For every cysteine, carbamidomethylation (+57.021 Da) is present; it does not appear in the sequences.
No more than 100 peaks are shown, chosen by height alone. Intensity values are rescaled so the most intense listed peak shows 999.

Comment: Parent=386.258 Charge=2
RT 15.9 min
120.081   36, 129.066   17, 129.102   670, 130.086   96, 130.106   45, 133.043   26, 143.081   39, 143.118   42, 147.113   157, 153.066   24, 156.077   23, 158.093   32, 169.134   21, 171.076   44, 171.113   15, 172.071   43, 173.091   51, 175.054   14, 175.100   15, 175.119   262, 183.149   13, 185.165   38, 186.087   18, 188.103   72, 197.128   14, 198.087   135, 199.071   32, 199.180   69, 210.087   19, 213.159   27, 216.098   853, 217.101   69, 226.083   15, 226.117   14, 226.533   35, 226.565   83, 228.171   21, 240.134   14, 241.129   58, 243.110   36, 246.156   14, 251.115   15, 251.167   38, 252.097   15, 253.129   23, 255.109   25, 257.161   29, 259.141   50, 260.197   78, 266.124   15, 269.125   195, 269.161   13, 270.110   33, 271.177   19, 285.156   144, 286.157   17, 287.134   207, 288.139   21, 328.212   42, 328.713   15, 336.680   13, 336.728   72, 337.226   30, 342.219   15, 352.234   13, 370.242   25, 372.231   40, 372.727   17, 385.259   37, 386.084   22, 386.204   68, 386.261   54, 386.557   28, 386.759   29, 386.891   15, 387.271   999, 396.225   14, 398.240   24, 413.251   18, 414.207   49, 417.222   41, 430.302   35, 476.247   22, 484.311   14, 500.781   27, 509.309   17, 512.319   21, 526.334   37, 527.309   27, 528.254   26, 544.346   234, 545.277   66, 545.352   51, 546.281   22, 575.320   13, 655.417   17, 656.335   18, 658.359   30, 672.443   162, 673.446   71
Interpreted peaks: 129.10 [y1-H2O], 130.09 [y1-NH3], 130.11 [y1-H2O iso1], 147.11 [y1], 228.17 [b2], 260.20 [y2], 328.21 [y6-NH3 2+], 328.71 [y6-NH3 2+ iso1], 336.73 [y6 2+], 337.23 [y6 2+ iso1], 342.22 [b3], 386.26 [precursor 2+], 430.30 [y4], 512.32 [b5], 544.35 [y5], 545.35 [y5 iso1], 655.42 [y6-NH3], 672.44 [y6], 673.45 [y6 iso1]
Matches:
1. VKNGLIK: probable, 90%
Elemental formula: C35H66N10O9
Cleavages seen: 5 of 6
Specificity: one end was not made by the enzyme

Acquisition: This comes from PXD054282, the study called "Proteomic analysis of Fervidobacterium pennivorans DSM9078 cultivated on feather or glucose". Source organism: Fervidobacterium pennivorans DSM 9078. Sample conditions: strain: DSM 9078; genome: CP003260. For digestion, trypsin was used. Spectra from Orbitrap Exploris 480.